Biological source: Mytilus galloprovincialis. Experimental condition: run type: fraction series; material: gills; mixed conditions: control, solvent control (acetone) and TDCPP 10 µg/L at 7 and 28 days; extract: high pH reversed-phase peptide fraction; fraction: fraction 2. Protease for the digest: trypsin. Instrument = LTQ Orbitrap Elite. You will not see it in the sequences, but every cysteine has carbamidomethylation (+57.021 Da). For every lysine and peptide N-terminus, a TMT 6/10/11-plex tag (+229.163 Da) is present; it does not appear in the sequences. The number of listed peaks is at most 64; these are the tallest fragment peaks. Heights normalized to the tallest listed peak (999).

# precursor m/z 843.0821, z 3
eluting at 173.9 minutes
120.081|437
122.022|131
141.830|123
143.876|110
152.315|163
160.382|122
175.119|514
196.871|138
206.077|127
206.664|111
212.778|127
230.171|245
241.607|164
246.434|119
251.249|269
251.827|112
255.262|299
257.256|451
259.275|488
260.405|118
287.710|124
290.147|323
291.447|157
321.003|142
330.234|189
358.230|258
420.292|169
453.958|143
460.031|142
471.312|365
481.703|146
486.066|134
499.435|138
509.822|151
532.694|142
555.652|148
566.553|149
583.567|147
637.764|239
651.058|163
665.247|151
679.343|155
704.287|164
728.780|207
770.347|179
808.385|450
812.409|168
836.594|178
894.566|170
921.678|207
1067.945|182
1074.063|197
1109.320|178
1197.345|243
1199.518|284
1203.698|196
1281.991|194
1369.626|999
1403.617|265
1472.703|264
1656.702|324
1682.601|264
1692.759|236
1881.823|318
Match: QLPFRGDDGIFEDEFIEDR, probability 0.99
Monoisotopic mass: 2526.2230 Da
Mass error: +0.6 ppm
Matched intensity: 32%
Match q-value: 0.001
Neutral mass: 2526.224 Da
Order not fixed by the main ion series: P3-R5, G6-D8, G9-I10, F11-D13, F15-E17
Ion assignments:
* 120.081 = imm F
* 175.119 = y1
* 230.171 = whole tag
* 290.147 = y2
* 330.234 = a1
* 358.230 = b1
* 471.312 = b2
* 679.343 = y5
* 808.385 = y6
* 1199.518 = y9
* 1369.626 = y11
* 1656.702 = y14